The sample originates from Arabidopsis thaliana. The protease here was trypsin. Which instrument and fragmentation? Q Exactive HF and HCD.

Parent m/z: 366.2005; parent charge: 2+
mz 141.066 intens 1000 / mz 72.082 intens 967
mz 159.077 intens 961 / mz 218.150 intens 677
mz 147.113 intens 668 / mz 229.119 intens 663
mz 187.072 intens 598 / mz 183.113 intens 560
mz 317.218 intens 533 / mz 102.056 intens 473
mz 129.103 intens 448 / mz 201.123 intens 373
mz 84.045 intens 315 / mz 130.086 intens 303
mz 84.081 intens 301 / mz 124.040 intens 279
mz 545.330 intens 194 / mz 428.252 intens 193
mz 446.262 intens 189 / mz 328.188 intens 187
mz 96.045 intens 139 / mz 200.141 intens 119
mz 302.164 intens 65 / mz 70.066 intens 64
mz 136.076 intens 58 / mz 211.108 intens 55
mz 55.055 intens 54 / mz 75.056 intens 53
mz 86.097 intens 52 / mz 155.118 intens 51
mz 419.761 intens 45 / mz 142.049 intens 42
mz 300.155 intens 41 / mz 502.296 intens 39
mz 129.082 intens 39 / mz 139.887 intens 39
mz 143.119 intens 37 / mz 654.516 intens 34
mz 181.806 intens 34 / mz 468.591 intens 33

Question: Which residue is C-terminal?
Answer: That is lysine (K).

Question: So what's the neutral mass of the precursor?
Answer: That works out to 730.386 Da: (m/z − 1.00728) × 2.

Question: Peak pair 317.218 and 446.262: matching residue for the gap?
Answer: Spacing 129.044 -> glutamate (E), residue mass 129.043.

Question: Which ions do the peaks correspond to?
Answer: [(147.113, "y1"), (218.150, "y2"), (317.218, "y3"), (446.262, "y4"), (545.330, "y5"), (187.072, "b2"), (129.103, "y1-H2O"), (130.086, "y1-NH3"), (200.141, "y2-H2O"), (201.123, "y2-NH3"), (428.252, "y4-H2O"), (159.077, "a2"), (211.108, "EV-H2O internal"), (229.119, "EV internal"), (300.155, "EVA internal"), (328.188, "VEV internal"), (72.082, "V immonium"), (84.045, "E-H2O immonium"), (84.081, "K-NH3 immonium"), (102.056, "E immonium")]

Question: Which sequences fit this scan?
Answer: GEVEVAK (99%)

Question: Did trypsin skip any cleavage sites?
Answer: None were missed.

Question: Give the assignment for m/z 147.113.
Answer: m/z 147.113 = y1; the last residue (K), charge 1+.

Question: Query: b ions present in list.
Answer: b2.

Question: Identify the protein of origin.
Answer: (thale cress) hypothetical protein (AXX17_At3g09720, A0A384KII4), residues 125 to 131.